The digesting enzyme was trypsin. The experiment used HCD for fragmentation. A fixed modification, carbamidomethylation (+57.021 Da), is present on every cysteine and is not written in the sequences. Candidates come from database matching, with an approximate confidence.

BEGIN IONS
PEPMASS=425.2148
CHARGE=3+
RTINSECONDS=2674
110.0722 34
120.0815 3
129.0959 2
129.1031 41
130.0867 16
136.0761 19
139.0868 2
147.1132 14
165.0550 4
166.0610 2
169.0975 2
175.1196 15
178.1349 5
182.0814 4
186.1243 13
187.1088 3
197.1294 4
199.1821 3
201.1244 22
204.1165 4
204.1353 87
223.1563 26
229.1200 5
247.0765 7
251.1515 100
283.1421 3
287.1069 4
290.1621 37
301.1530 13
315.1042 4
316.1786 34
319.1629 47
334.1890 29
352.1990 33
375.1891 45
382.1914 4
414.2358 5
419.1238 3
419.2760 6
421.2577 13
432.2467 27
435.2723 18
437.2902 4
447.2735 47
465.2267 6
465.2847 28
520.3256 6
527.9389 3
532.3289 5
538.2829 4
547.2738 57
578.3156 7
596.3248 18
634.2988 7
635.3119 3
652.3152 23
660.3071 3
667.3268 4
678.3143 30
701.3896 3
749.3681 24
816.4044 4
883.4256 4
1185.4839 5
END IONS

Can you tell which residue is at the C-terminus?
It is lysine (K).

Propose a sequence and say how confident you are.
HLTIMMDIDGK, probability 99%

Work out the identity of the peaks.
110.0722 = H immonium | 129.1031 = y1-H2O | 130.0867 = y1-NH3 | 147.1132 = y1 | 186.1243 = y2-H2O | 187.1088 = y2-NH3 | 201.1244 = int DI-CO | 204.1353 = y2 | 223.1563 = a2 | 229.1200 = int DI | 247.0765 = int MD | 251.1515 = b2 | 301.1530 = y3-H2O | 319.1629 = y3 | 334.1890 = b3-H2O | 352.1990 = b3 | 414.2358 = y4-H2O | 432.2467 = y4 | 437.2902 = a4 | 447.2735 = b4-H2O | 465.2847 = b4 | 547.2738 = y5 | 578.3156 = b5-H2O | 596.3248 = b5 | 660.3071 = y6-H2O | 678.3143 = y6